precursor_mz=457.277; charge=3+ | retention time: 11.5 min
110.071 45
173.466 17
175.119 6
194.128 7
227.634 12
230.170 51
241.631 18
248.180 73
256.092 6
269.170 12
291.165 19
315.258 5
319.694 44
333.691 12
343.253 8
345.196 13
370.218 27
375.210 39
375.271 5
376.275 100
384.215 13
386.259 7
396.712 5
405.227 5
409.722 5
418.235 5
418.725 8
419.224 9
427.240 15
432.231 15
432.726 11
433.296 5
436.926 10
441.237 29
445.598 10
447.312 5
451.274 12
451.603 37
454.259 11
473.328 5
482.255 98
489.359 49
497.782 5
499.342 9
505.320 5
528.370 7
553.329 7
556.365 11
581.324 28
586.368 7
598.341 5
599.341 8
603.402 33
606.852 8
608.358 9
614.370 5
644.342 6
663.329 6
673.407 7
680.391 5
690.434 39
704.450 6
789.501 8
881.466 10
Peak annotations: y1 +K(+229.16) (376.275) | y2 +I (489.359) | y3 +N (603.402) | y4 +S (690.434) | y5 +V (789.501) | b1 +(+229.16)-D (345.196) | b2 +H (482.255) | b2++ (241.631) | b3 +V (581.324) | b3++ (291.165) | b4 +V (680.391) | b5++ +S (384.215) | b6 +N (881.466) | b6++ (441.237) | b7++ +I (497.782) | y4-NH3 (673.407) | b5-H2O++ (375.210) | b6-H2O++ (432.231) | b6-NH3++ (432.726) | a2 (454.259) | a3 (553.329) | prec-H2O+++ (451.274) | prec-NH3+++ (451.603) | imm H (110.071) | whole tag (230.170)
Candidate: (+229.16)-DHVVSNIK(+229.16) (secure)
Modifications: a TMT 6/10/11-plex tag on the N-terminus and a TMT 6/10/11-plex tag on K8
Elemental formula: C55[13C]8H106N14[15N]2O17
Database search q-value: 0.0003
Measured neutral mass: 1368.809 Da
Stretches of unproven order: none

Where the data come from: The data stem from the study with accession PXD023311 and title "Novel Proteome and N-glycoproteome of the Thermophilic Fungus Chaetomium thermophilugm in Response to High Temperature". Sample origin: Thermochaetoides thermophila. Experimental condition: strain: CGMCC 3.17990; material: mycelium; medium: CCM medium; time: 3 days growth; temperature: 30, 50 and 55 °C mixed in one TMT set; fraction: 4. Digestion was done with trypsin. The mass spectrometer used was Q Exactive Plus, with HCD as the fragmentation method.